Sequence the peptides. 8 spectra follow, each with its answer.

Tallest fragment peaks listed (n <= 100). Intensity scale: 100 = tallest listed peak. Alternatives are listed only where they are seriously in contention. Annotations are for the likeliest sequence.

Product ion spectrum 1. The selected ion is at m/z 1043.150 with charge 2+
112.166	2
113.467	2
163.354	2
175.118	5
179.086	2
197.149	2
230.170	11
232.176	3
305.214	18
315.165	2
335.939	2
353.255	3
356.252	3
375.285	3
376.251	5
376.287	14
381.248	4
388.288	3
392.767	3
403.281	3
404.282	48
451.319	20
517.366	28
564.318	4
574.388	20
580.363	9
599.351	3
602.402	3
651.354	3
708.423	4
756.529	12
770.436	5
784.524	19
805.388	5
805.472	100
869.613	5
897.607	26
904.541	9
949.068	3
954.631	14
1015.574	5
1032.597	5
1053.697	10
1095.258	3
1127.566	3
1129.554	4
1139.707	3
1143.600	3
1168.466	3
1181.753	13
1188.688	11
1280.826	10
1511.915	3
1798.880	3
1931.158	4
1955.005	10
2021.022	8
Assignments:
451.319,y_1
580.363,y_2
708.423,y_3
805.472,y_4
904.541,y_5
1032.597,y_6
1188.688,y_8
1511.915,y_11
404.282,b_1
517.366,b_2
574.388,b_3
784.524,b_5
897.607,b_6
954.631,b_7
1053.697,b_8
1181.753,b_9
1280.826,b_10
1015.574,y_6-NH3
376.287,a_1
756.529,a_5
869.613,a_6
381.248,internal-LGPL
305.214,whole tag
First choice: [TMTpro]-VLGPLIGVQVPQEK[TMTpro]
P(correct): 99%

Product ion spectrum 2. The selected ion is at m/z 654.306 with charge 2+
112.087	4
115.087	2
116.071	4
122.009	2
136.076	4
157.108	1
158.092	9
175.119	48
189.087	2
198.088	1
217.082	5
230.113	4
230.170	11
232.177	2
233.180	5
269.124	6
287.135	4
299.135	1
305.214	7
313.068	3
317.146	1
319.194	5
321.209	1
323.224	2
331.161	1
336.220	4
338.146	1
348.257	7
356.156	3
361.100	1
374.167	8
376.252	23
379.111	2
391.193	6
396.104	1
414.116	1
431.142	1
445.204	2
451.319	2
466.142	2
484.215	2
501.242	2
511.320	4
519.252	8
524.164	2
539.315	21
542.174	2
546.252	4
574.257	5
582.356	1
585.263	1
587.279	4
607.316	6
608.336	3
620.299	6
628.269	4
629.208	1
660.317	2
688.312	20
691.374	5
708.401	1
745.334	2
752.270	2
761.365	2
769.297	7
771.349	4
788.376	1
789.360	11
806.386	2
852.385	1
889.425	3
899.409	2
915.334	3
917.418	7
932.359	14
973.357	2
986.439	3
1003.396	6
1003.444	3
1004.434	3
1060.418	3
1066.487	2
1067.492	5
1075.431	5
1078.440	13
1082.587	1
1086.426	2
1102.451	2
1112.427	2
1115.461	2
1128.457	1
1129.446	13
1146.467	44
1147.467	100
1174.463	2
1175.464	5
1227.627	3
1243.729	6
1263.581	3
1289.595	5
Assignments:
175.119,y_1
391.193,y_3
519.252,y_4
620.299,y_5
769.297,y_6
932.359,y_7
376.252,b_1
539.315,b_2
688.312,b_3
789.360,b_4
917.418,b_5
157.108,y_1-H2O
158.092,y_1-NH3
287.135,y_2-NH3
374.167,y_3-NH3
501.242,y_4-H2O
752.270,y_6-NH3
915.334,y_7-NH3
771.349,b_4-H2O
899.409,b_5-H2O
986.439,b_6-H2O
348.257,a_1
511.320,a_2
660.317,a_3
761.365,a_4
889.425,a_5
299.135,internal-TQS-H2O
317.146,internal-TQS
361.100,internal-C[+45.9877]TQ-H2O
379.111,internal-C[+45.9877]TQ
396.104,internal-YC[+45.9877]T-H2O
414.116,internal-YC[+45.9877]T
466.142,internal-C[+45.9877]TQS
542.174,internal-YC[+45.9877]TQ
112.087,immonium R-NH3
136.076,immonium Y
305.214,whole tag
First choice: [+304.2071]-AYC[+45.9877]TQSER
P(correct): 90%

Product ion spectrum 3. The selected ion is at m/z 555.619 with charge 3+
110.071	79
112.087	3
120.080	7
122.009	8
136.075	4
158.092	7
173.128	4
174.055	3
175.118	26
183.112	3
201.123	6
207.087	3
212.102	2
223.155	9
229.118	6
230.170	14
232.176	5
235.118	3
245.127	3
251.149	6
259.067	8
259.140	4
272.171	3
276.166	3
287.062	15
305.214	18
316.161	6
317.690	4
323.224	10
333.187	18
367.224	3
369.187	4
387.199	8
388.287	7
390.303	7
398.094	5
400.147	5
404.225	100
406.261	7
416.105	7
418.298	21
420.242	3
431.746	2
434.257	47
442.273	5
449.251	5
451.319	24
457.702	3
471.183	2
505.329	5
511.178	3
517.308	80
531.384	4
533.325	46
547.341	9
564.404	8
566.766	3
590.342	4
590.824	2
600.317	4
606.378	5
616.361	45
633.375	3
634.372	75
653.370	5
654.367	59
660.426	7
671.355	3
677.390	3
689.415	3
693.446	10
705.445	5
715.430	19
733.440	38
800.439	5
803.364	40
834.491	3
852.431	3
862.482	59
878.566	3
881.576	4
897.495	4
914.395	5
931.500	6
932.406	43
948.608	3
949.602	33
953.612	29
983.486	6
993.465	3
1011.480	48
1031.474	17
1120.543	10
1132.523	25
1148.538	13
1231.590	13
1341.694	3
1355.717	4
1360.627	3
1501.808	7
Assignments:
175.118,y_1
276.166,y_2
333.187,y_3
404.225,y_4
517.308,y_5
654.367,y_6
803.364,y_7
932.406,y_8
1031.474,y_9
1132.523,y_10
566.766,y_10 2+
1231.590,y_11
434.257,b_1
533.325,b_2
634.372,b_3
733.440,b_4
862.482,b_5
1011.480,b_6
1148.538,b_7
158.092,y_1-NH3
259.140,y_2-NH3
316.161,y_3-NH3
387.199,y_4-NH3
914.395,y_8-H2O
457.702,y_8-H2O 2+
616.361,b_3-H2O
715.430,b_4-H2O
993.465,b_6-H2O
406.261,a_1
505.329,a_2
606.378,a_3
705.445,a_4
834.491,a_5
983.486,a_6
1120.543,a_7
173.128,internal-VT-CO
183.112,internal-VT-H2O
201.123,internal-VT
223.155,internal-HI-CO
229.118,internal-VE
251.149,internal-HI
259.067,internal-C[+45.9877]H-CO
287.062,internal-C[+45.9877]H
398.094,internal-EC[+45.9877]H-H2O
400.147,internal-C[+45.9877]HI
416.105,internal-EC[+45.9877]H
471.183,internal-C[+45.9877]HIA
110.071,immonium H
112.087,immonium R-NH3
305.214,whole tag
First choice: [+304.2071]-EVTVEC[+45.9877]HIAGTR
P(correct): 90%

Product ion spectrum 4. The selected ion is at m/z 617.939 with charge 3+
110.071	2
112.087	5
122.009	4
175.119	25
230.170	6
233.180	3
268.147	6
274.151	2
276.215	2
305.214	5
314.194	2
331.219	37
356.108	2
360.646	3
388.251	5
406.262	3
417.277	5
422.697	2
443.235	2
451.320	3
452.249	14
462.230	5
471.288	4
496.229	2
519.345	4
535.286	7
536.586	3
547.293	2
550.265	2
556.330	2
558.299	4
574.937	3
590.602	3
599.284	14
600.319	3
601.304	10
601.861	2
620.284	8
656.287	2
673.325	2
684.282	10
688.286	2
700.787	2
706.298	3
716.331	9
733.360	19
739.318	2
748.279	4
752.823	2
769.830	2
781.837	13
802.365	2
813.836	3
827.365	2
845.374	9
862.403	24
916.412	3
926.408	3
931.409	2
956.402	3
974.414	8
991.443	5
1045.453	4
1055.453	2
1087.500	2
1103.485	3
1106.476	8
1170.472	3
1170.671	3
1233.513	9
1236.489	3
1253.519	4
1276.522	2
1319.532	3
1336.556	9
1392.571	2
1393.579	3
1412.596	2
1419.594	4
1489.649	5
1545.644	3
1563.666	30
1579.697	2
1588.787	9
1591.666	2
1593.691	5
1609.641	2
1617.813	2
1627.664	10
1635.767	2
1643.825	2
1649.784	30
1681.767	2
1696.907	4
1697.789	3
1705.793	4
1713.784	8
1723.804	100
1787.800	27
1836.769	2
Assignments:
175.119,y_1
331.219,y_2
547.293,y_4
274.151,y_4 2+
733.360,y_6
862.403,y_7
991.443,y_8
496.229,y_8 2+
1253.519,y_10
700.787,y_11 2+
452.249,b_1
599.284,b_2
748.279,b_3
314.194,y_2-NH3
443.235,y_3-NH3
600.319,y_5-H2O
601.304,y_5-NH3
716.331,y_6-NH3
845.374,y_7-NH3
422.697,y_7-H2O 2+
974.414,y_8-NH3
1087.500,y_9-NH3
1236.489,y_10-NH3
1336.556,y_11-CH4SO
535.286,b_2-CH4SO
684.282,b_3-CH4SO
1055.453,b_6-CH4SO
1170.472,b_7-CH4SO
926.408,precursor 2+
112.087,immonium R-NH3
305.214,whole tag
First choice: [+304.2071]-M[+15.9949]M[+15.9949]C[+45.9877]LEEDASERR
P(correct): 90%

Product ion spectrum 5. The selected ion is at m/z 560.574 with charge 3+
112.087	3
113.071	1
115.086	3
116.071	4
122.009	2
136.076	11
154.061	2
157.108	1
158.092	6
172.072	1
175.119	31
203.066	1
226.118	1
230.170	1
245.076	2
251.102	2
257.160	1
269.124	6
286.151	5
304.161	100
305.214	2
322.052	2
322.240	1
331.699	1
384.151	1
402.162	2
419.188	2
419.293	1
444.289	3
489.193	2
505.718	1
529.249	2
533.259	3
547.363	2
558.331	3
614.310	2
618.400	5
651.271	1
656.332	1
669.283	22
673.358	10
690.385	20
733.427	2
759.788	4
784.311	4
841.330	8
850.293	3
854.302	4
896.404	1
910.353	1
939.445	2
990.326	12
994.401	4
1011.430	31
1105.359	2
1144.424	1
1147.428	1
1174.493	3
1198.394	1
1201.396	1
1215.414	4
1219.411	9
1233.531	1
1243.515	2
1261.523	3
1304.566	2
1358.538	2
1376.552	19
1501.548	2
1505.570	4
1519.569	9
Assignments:
175.119,y_1
304.161,y_2
419.188,y_3
669.283,y_5
784.311,y_6
841.330,y_7
990.326,y_8
1105.359,y_9
690.385,b_3
896.404,b_5
1011.430,b_6
1174.493,b_7
1261.523,b_8
1376.552,b_9
157.108,y_1-H2O
158.092,y_1-NH3
286.151,y_2-H2O
402.162,y_3-NH3
489.193,y_4-NH3
651.271,y_5-H2O
1201.396,y_10-H2O
558.331,b_2-NH3
673.358,b_3-NH3
994.401,b_6-NH3
1243.515,b_8-H2O
1358.538,b_9-H2O
547.363,a_2
1233.531,a_8
203.066,internal-SD
245.076,internal-DE
251.102,internal-YS
322.052,internal-DC[+45.9877]G
112.087,immonium R-NH3
136.076,immonium Y
305.214,whole tag
First choice: [+304.2071]-RNDC[+45.9877]GDYSDER
P(correct): 90%

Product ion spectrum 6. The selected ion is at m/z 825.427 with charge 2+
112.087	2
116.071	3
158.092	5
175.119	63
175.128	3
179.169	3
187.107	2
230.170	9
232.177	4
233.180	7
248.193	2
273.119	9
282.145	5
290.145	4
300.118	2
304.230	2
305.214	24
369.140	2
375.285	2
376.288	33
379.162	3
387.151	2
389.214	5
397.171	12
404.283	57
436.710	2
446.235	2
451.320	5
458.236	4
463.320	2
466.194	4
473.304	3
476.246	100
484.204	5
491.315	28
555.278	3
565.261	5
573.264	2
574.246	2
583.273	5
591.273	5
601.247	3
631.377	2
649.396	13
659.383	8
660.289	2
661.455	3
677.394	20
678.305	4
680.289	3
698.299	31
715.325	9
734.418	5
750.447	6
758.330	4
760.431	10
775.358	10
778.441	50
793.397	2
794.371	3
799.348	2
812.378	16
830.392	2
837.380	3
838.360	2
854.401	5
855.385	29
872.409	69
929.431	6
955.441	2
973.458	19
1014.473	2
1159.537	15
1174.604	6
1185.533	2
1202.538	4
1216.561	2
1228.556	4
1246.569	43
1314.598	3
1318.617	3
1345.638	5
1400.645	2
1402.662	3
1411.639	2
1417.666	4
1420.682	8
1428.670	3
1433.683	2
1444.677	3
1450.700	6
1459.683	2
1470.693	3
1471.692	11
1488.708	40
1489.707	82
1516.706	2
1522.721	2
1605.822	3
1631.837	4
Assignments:
175.119,y_1
290.145,y_2
389.214,y_3
476.246,y_4
591.273,y_5
678.305,y_6
775.358,y_7
872.409,y_8
436.710,y_8 2+
973.458,y_9
1159.537,y_10
1246.569,y_11
404.283,b_1
491.315,b_2
677.394,b_3
778.441,b_4
1174.604,b_8
158.092,y_1-NH3
273.119,y_2-NH3
458.236,y_4-H2O
573.264,y_5-H2O
574.246,y_5-NH3
660.289,y_6-H2O
758.330,y_7-NH3
854.401,y_8-H2O
855.385,y_8-NH3
955.441,y_9-H2O
1228.556,y_11-H2O
473.304,b_2-H2O
659.383,b_3-H2O
760.431,b_4-H2O
376.288,a_1
463.320,a_2
649.396,a_3
750.447,a_4
187.107,internal-SV
282.145,internal-PPS
300.118,internal-PSD
387.151,internal-PSDS
397.171,internal-PPSD
484.204,internal-PPSDS
583.273,internal-PPSDSV
601.247,internal-PSDSVD
112.087,immonium R-NH3
305.214,whole tag
First choice: [TMTpro]-VSWTPPSDSVDR
P(correct): 99%

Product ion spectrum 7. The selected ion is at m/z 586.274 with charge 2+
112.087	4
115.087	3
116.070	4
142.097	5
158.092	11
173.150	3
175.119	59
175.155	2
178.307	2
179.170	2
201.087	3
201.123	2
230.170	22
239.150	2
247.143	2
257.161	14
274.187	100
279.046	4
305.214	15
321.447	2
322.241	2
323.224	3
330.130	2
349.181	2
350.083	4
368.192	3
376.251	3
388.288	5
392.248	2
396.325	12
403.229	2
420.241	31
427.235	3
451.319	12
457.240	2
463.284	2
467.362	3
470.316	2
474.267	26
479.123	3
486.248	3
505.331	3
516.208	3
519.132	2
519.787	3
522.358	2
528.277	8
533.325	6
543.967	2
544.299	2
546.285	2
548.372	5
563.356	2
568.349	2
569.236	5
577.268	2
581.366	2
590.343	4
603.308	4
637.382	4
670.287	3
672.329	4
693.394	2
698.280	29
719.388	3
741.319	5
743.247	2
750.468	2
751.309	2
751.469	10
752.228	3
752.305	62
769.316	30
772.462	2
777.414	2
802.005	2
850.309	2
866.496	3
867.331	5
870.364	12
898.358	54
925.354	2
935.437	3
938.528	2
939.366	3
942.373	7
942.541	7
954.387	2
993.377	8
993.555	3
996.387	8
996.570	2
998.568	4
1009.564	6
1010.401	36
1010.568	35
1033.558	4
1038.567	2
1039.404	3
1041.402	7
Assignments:
175.119,y_1
274.187,y_2
403.229,y_3
474.267,y_4
603.308,y_5
752.305,y_6
420.241,b_1
569.236,b_2
698.280,b_3
769.316,b_4
898.358,b_5
158.092,y_1-NH3
257.161,y_2-NH3
457.240,y_4-NH3
751.309,b_4-H2O
392.248,a_1
670.287,a_3
741.319,a_4
870.364,a_5
577.268,precursor-H2O 2+
201.087,internal-EA
279.046,internal-C[+45.9877]E
330.130,internal-EAE
350.083,internal-C[+45.9877]EA
479.123,internal-C[+45.9877]EAE
112.087,immonium R-NH3
305.214,whole tag
First choice: [+304.2071]-DC[+45.9877]EAEVR
P(correct): 90%

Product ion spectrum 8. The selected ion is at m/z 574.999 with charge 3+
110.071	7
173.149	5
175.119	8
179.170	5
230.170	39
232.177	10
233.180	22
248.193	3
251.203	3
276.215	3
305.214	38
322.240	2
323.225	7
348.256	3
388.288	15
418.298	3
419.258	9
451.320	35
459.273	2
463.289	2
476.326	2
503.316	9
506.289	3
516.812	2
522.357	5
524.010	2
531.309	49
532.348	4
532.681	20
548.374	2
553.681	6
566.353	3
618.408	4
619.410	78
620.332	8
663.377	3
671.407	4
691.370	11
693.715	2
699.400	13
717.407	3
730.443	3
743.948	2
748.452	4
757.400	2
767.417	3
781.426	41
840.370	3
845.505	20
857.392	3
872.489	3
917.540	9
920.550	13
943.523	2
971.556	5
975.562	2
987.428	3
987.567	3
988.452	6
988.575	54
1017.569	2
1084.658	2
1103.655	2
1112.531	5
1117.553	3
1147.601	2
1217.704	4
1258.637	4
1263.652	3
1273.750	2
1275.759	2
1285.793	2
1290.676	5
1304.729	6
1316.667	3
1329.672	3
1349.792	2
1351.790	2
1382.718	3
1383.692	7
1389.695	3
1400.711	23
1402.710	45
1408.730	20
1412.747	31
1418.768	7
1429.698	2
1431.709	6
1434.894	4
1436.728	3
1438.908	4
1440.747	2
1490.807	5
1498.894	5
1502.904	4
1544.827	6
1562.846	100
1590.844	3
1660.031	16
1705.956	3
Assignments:
451.320,y_1
516.812,y_3 2+
1103.655,y_4
1217.704,y_5
1304.729,y_6
419.258,b_1
506.289,b_2
620.332,b_3
691.370,b_4
840.370,b_5
663.377,a_4
305.214,whole tag
First choice: [+304.2071]-NSNAC[+45.9877]K[+304.2071]K[+304.2071]
P(correct): 90%

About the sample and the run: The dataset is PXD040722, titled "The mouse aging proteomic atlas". The origin of the sample is Mus musculus. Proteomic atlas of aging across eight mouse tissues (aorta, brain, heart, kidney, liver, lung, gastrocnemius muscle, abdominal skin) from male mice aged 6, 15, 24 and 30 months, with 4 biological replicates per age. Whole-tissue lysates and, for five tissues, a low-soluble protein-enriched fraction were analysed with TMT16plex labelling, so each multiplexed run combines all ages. The peptides result from digestion with trypsin. What were the spectra measured on? Orbitrap Fusion Lumos.